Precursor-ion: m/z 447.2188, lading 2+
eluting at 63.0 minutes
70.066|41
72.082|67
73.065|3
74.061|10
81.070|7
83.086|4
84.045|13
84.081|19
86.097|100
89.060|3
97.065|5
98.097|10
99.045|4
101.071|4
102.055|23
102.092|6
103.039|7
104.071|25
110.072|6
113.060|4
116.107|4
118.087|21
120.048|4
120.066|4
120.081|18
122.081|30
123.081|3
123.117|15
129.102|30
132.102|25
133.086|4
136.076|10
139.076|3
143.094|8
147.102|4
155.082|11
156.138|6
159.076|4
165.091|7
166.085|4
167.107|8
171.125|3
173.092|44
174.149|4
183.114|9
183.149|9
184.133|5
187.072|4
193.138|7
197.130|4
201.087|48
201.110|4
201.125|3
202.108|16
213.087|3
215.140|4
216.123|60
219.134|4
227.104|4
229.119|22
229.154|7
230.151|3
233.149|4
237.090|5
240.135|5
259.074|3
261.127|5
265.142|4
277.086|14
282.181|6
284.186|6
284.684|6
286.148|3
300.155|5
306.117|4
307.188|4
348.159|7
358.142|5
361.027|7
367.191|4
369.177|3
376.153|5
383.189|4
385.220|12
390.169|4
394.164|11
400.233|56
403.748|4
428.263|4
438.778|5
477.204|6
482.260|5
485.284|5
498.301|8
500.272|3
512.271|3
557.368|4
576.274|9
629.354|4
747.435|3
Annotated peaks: 86.097 (immonium L/I), 72.082 (immonium V), 201.087 (b2), 173.092 (a2), 102.055 (immonium E), 229.119 (y2-H2O), 118.087 (y1), 84.045 (immonium E-H2O), 394.164 (y3), 576.274 (y5-H2O), 348.159 (internal-SLM(ox)), 477.204 (internal-SLM(ox)E), 376.153 (y3-H2O), 482.260 (b5-H2O), 300.155 (b3), 629.354 (y6-CH4SO), 390.169 (internal-LM(ox)E), 500.272 (b5), 369.177 (b4-H2O)
First choice: AEVSLM(ox)EV (very likely, 95%)
PTMs: oxidation on M6 | Calculated monoisotopic mass: 892.4212 Da | Error: +2.1 ppm | Share of listed intensity explained: 36% | Bond coverage: 4 of 7 | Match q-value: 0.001 | From protein: FACT complex subunit SSRP1 (SSRP1, Q08945) | Residues: 156-163 | Residues whose order the peaks leave open: A1-E2, S4-L5, M6-E7

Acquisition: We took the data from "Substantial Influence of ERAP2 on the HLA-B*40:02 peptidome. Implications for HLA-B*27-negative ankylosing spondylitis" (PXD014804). Organism(s): Homo sapiens. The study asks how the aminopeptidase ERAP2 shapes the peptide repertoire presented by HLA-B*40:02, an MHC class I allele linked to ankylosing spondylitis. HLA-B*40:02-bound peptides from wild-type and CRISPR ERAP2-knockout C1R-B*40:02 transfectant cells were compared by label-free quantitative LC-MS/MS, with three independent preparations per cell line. The peptides were not produced by a protease digestion step. Acquired on Q Exactive with HCD.